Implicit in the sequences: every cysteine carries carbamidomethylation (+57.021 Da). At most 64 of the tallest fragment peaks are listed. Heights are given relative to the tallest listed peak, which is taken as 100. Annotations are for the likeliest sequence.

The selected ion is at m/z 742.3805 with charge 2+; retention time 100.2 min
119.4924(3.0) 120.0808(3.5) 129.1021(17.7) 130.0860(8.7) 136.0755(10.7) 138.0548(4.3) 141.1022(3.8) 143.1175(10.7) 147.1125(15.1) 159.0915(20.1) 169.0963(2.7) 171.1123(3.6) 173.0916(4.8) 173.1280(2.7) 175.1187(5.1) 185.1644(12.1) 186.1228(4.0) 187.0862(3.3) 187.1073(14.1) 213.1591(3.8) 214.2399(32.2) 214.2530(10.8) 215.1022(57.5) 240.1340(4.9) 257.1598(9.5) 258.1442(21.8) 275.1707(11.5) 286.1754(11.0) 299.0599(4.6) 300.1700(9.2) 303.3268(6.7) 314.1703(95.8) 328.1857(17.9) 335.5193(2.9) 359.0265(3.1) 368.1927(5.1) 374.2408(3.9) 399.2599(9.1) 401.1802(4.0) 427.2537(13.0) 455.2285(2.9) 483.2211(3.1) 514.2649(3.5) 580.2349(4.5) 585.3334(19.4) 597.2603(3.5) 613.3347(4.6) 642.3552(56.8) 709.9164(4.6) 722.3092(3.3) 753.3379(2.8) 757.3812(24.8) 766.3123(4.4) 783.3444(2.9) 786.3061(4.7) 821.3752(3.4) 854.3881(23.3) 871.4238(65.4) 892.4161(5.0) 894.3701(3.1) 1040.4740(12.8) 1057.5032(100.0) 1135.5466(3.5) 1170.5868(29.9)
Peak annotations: y1 +K (147.1125) | y2 +Q (275.1707) | y3 +V (374.2408) | y5 +PN (585.3334) | y6 +G (642.3552) | y7 +D (757.3812) | y8 +N (871.4238) | y9 +W (1057.5032) | y10 +L (1170.5868) | b2 +VD (215.1022) | b3 +V (314.1703) | b4 +L (427.2537) | b5 +W (613.3347) | y1-H2O (129.1021) | y1-NH3 (130.0860) | y2-H2O (257.1598) | y2-NH3 (258.1442) | y9-NH3 (1040.4740) | a2 (187.1073) | a3 (286.1754) | a4 (399.2599) | VL-CO internal (185.1644) | VL internal (213.1591) | LW internal (300.1700) | DVL internal (328.1857) | GPNV internal (368.1927) | DVLW internal (514.2649) | imm(W) (159.0915)
Peptide call: VDVLWNDGPNVQK (high)
Formula: C66H102N18O21; Mass error: -0.2 ppm; Explained intensity: 77%; Observed mass: 1482.746 Da; Order not fixed by the main ion series: V1-D2, P9-N10

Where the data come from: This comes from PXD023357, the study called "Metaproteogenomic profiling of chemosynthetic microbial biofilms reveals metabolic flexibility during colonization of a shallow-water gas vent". Recorded for this sample: organism: microbial mat metagenome (Epsilon- and Gammaproteobacteria); material: filamentous microbial biofilm; setting: shallow-water marine gas vent, about 3 m depth; extract: total protein, Laemmli buffer and urea, in-gel trypsin digest; method: label-free nanoLC-MS/MS, C18, Q Exactive HF, data-dependent acquisition. For digestion, trypsin was used.